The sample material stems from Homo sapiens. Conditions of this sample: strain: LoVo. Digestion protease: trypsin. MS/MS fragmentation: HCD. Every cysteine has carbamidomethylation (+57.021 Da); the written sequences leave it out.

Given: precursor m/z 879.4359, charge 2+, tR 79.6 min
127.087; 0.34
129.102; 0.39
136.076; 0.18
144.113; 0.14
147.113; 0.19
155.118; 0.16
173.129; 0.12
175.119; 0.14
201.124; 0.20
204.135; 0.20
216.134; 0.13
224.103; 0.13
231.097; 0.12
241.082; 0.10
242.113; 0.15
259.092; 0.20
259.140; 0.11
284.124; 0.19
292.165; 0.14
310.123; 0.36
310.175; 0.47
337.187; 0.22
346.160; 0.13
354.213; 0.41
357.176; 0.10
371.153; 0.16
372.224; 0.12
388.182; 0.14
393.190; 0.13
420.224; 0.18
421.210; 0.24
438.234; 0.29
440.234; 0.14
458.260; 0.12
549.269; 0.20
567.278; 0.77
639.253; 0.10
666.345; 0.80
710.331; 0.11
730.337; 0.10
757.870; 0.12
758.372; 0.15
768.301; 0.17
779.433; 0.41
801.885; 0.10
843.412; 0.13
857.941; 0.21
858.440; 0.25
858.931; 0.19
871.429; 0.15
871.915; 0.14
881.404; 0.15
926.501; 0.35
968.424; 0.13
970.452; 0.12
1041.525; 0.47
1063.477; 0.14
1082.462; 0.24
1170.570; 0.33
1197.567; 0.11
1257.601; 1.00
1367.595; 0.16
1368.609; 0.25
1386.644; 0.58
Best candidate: (carb)-ISKESEDFIVEQYK, 98%
Mods: carbamylation on the N-terminus; Calculated monoisotopic mass: 1756.8519 Da; Matched intensity: 55%; Backbone bonds with an ion: 12 of 13; Source protein: DNA replication licensing factor MCM6 (MCM6, Q14566); Location: 586-599; Species: Homo sapiens
Peak identities: 129.102 = a(1) | 136.076 = Y immonium | 147.113 = y(1) | 216.134 = a(2) | 292.165 = y(2)-H2O | 310.175 = y(2) | 354.213 = b(3)-H2O | 357.176 = VEQ internal | 372.224 = b(3) | 420.224 = y(3)-H2O | 421.210 = y(3)-NH3 | 438.234 = y(3) | 549.269 = y(4)-H2O | 567.278 = y(4) | 666.345 = y(5) | 757.870 = y(12)++ | 758.372 = y(12)++ M+1 | 779.433 = y(6) | 926.501 = y(7) | 1041.525 = y(8) | 1170.570 = y(9) | 1257.601 = y(10) | 1386.644 = y(11)